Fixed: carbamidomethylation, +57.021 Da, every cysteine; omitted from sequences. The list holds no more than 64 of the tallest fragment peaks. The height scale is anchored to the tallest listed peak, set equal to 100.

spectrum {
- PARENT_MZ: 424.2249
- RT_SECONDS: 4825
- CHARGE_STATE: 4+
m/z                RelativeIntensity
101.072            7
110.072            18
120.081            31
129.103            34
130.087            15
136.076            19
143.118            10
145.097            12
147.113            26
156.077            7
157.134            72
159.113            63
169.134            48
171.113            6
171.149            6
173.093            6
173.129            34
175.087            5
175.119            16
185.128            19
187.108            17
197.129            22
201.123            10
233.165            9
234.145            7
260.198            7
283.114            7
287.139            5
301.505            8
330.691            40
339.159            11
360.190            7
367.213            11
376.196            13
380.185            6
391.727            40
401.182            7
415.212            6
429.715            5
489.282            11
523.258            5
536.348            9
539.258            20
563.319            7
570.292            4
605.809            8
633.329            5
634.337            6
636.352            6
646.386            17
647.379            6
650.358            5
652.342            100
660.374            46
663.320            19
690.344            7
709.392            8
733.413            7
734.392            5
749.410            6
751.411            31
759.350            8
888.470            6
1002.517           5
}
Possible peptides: {"AIALDAHNHVLYSNR": 0.99}
Elemental formula: C74H116N24O22; Explained intensity: 34%; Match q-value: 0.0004; Organism: Gallus gallus; Cleavage: one end was not made by the enzyme
Ions assigned: 175.119 y1+, 376.196 y3+, 539.258 y4+, 652.342 y5+, 751.411 y6+, 888.470 y7+, 1002.517 y8+, 570.292 y9++, 605.809 y10++, 663.320 y11++, 185.128 b2+, 634.337 y5-H2O+, 734.392 y6-NH3+, 157.134 a2+, 110.072 H immonium, 136.076 Y immonium

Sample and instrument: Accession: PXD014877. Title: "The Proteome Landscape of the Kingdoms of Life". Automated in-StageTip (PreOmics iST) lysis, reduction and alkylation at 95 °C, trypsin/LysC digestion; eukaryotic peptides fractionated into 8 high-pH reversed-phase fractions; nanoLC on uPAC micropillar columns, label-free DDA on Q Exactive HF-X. Conditions of this sample: organism: Gallus gallus; fraction: high-pH fraction 7. Proteins were subjected to digestion with trypsin. For these spectra the fragmentation method was HCD.